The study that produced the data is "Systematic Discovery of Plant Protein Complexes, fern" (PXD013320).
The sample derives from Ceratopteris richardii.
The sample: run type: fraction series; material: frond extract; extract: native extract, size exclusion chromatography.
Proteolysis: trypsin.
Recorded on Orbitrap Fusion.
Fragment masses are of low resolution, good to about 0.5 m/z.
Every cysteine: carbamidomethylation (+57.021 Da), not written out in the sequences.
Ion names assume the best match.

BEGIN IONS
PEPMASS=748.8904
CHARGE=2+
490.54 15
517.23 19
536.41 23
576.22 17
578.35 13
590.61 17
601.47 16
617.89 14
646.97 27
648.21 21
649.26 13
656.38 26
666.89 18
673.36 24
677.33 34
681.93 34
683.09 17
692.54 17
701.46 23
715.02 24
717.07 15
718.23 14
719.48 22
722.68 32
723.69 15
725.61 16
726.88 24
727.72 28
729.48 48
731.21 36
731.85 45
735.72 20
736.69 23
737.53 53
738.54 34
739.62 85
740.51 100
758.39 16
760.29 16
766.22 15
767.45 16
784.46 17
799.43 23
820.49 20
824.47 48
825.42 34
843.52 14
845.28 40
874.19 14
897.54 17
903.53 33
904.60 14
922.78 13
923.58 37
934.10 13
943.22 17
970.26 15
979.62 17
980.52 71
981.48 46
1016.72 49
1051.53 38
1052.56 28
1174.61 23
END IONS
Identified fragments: 739.62 prec-H2O 2+ | 980.52 y9 | 824.47 y7 | 981.48 y9 iso1 | 1051.53 y10 | 923.58 y8 | 677.33 y6 | 903.53 b9-H2O | 1052.56 y10 iso1 | 646.97 y12 2+ | 656.38 b7-NH3 | 673.36 b7 | 820.49 b8 | 517.23 b5 | 576.22 y5 | 904.60 b9-H2O iso1
Top hit: FGLQAGVFTSDINK [near certain]
Formula: C68H105N17O21; Theoretical neutral mass: 1495.7671 Da; Precursor error: -0.6 ppm; Bond coverage: 7 of 13; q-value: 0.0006; From protein: NADP-dependent glyceraldehyde-3-phosphate dehydrogenase (KP509_04G012500, A0A8T2UXD0); Protein positions: 1038-1051; Taxon: Ceratopteris richardii; Neutral mass: 1495.766 Da